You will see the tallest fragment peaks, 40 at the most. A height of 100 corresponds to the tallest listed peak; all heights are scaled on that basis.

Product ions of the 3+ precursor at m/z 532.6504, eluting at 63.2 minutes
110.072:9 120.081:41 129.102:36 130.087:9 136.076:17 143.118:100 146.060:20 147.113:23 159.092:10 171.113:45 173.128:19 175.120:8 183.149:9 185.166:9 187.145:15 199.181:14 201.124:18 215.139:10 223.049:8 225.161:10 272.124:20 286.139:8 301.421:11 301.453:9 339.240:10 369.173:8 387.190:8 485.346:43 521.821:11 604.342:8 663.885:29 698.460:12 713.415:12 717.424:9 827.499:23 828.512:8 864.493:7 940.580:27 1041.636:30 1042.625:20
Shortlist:
1) GLVGDITLENVPLKK, 0.99
Mods: none
Monoisotopic mass: 1594.9294 Da
Protein match: Beta-galactosidase (si:dkey-224e22.2, A0A8M3AS61)
Observed mass: 1594.929 Da
Peak annotations: 129.102 (y1-H2O); 130.087 (y1-NH3); 143.118 (a2); 147.113 (y1); 171.113 (b2); 187.145 (internal IT-CO); 215.139 (internal IT); 272.124 (internal VGD); 286.139 (internal GDI); 339.240 (internal PLK); 387.190 (internal GDIT); 485.346 (y4); 663.885 (y12 2+); 698.460 (y6); 713.415 (y13 2+); 827.499 (y7); 940.580 (y8); 1041.636 (y9)

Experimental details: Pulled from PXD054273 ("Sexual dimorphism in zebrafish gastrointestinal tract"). Sample source (organism): Danio rerio. The sample: material: gastrointestinal tract. The protease here was trypsin. Precursors were fragmented using HCD; instrument: Q Exactive HF.